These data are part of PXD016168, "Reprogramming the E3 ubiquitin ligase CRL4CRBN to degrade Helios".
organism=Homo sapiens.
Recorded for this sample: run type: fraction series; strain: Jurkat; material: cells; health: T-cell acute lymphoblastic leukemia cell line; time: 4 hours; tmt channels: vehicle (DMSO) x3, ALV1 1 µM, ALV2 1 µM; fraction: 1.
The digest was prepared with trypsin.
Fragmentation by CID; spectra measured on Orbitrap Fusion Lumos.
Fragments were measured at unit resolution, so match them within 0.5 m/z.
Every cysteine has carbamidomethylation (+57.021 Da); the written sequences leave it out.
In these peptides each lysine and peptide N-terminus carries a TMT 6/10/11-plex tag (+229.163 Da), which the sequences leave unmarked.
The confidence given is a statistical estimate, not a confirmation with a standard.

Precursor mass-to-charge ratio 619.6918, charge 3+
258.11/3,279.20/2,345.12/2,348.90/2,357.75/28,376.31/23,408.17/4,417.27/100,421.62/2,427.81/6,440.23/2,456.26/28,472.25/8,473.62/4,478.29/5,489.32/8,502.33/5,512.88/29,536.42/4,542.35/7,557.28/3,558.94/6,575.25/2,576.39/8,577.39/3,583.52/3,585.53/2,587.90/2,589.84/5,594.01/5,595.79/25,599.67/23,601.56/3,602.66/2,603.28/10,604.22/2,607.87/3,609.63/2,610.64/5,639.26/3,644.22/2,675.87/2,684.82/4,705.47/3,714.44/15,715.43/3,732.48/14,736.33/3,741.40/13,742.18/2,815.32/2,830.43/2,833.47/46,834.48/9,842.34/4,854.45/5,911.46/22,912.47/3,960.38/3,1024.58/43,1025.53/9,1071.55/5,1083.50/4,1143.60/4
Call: EGPVEIGLPCSIK
Reliability: firm, 99%
Other possibilities: none in contention
Calculated mass: 1856.0483 Da
Intensity explained: 64%
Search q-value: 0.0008
Source protein: Protein kinase C theta type (PRKCQ, Q04759)
Measured neutral mass: 1856.054 Da
Stretches of unproven order: E1-E5
Peak identities: 376.31 (y1) | 489.32 (y2) | 576.39 (y3) | 736.33 (y4) | 833.47 (y5) | 417.27 (y5 2+) | 502.33 (y7 2+) | 558.94 (y8 2+) | 854.45 (b6) | 427.81 (b6 2+) | 911.46 (b7) | 456.26 (b7 2+) | 1024.58 (b8) | 512.88 (b8 2+) | 684.82 (b11 2+) | 732.48 (b12-H2O 2+) | 741.40 (b5 or b12 2+) | 577.39 (y3 isotope) | 834.48 (y5 isotope) | 912.47 (b7 isotope) | 1025.53 (b8 isotope)